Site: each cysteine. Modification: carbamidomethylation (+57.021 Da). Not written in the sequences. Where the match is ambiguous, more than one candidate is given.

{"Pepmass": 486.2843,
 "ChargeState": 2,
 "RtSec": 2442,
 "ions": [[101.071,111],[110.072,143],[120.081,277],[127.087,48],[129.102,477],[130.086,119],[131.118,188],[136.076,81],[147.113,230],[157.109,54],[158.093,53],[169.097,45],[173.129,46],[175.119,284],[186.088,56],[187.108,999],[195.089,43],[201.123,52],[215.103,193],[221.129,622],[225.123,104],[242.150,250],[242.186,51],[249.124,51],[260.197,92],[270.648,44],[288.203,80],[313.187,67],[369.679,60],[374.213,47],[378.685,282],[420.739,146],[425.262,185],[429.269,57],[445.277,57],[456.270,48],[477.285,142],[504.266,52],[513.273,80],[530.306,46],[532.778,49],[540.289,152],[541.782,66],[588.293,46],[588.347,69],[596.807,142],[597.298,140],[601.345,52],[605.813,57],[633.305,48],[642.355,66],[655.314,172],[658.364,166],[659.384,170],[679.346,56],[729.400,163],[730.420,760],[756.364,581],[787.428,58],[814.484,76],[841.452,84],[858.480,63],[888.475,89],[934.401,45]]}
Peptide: IQAATLQAR
How sure: 0.99
Elemental formula: C41H74N14O13; Calculated mass: 970.5560 Da; Error: -2.0 ppm; Explained intensity: 26%; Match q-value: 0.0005; Protein: Tetratricopeptide repeat protein 39A (Ttc39a, A2ACP1); Position in protein: 554-562; Protein's organism: Mus musculus; Observed mass: 970.554 Da; Order taken from the database: T5-L6, Q7-A8
What each peak is: {"101.07": "Q immonium", "157.11": "y1-H2O", "158.09": "y1-NH3", "175.12": "y1", "225.12": "b2-NH3", "242.15": "b2", "313.19": "b3", "374.21": "y3", "420.74": "y8-H2O^2", "477.29": "prec-H2O^2", "588.35": "y5", "642.36": "y6-NH3", "659.38": "y6", "730.42": "y7", "841.45": "y8-NH3", "858.48": "y8"}

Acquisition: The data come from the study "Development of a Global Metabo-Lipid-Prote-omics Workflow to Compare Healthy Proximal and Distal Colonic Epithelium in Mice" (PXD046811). The sample was sourced from Mus musculus. The protease here was trypsin. The instrument was Q Exactive HF-X, and the fragmentation method was HCD.